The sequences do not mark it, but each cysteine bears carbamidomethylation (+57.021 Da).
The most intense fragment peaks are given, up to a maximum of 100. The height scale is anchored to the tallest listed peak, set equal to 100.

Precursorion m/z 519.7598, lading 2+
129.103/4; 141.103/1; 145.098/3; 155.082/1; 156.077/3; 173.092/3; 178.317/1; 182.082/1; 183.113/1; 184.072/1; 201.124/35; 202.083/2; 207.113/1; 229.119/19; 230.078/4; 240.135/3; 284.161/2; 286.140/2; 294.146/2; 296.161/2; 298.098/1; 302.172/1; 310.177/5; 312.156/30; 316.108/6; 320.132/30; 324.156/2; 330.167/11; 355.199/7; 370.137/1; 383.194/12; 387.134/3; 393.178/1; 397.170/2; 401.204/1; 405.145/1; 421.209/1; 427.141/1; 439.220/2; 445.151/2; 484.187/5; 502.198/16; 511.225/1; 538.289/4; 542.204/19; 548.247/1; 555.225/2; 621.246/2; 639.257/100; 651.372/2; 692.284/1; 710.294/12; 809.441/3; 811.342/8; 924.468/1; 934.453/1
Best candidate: NDGTIVEKY - probable
Molecular formula: C45H71N11O17
Theoretical neutral mass: 1037.5029 Da
Backbone bonds with an ion: 7 of 8
Order not shown by the fragments: G3-T4
Annotated peaks:
182.082  y1+
202.083  a2+
230.078  b2+
310.177  y2+
370.137  b4-H2O+
421.209  y3-H2O+
439.220  y3+
538.289  y4+
651.372  y5+
809.441  y7+
924.468  y8+

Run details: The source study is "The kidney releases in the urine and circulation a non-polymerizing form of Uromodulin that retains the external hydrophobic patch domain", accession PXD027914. The biological material was derived from Homo sapiens. Recorded for this sample: method: Orbitrap Fusion Lumos, chymotrypsin digest, EThcD. Digestion enzyme: chymotrypsin. The fragments were produced by HCD.